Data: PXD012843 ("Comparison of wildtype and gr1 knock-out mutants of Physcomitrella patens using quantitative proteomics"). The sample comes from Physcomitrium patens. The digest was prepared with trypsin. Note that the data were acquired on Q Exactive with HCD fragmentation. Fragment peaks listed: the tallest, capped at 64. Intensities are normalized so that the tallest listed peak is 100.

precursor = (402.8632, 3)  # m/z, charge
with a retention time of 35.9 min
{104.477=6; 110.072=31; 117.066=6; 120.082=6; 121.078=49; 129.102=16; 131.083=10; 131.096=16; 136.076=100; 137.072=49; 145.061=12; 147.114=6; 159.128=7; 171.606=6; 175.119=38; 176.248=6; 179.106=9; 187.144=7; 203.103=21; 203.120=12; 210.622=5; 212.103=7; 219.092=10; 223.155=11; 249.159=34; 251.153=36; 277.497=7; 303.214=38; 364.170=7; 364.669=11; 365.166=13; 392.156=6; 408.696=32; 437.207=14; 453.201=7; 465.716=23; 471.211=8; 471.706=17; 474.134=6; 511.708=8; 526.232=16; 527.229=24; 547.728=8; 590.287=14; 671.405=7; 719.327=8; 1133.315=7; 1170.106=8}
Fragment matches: [(136.076, "imm. Y"), (175.119, "y1"), (212.103, "GGP internal"), (249.159, "a2"), (303.214, "y2"), (408.696, "y7(2+)"), (437.207, "y8(2+)"), (465.716, "y9(2+)"), (590.287, "y5"), (719.327, "y6")]
Putative peptide: YIGGPEDGDKR
Confidence: 95%
Elemental formula: C51H79N15O19 | Share of listed intensity explained: 38% | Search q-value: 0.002 | Termini: one end was not made by the enzyme